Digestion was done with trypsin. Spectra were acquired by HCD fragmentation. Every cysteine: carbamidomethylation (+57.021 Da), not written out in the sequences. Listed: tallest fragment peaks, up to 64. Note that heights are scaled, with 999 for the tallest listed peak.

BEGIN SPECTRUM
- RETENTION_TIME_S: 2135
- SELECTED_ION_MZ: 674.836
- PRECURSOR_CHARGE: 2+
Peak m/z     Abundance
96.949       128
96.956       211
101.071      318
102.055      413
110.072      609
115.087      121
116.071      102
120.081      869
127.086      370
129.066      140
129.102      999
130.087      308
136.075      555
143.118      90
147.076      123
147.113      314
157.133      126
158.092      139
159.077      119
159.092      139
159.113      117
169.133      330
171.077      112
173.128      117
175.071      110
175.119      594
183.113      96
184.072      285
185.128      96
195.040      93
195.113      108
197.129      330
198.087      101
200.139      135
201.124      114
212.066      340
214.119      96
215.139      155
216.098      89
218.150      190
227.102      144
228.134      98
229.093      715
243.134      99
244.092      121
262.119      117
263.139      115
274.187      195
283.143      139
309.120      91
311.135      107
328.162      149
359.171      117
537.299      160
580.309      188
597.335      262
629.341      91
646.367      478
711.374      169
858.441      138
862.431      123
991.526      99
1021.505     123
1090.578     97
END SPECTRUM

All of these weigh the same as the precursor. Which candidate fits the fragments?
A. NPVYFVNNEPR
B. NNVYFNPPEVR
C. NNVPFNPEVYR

Select B (NNVYFNPPEVR). b and y ions matched in the spectrum: 1 for A, 8 for B and 4 for C.

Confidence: 99%
Assigned peaks:
  175.119 y1
  274.187 y2
  597.335 y5
  711.374 y6
  858.441 y7
  1021.505 y8
  229.093 b2
  328.162 b3
  158.092 y1-NH3
  580.309 y5-NH3
  212.066 b2-NH3
  311.135 b3-NH3
  359.171 int FNP
  102.055 immonium E
  120.081 immonium F
  136.075 immonium Y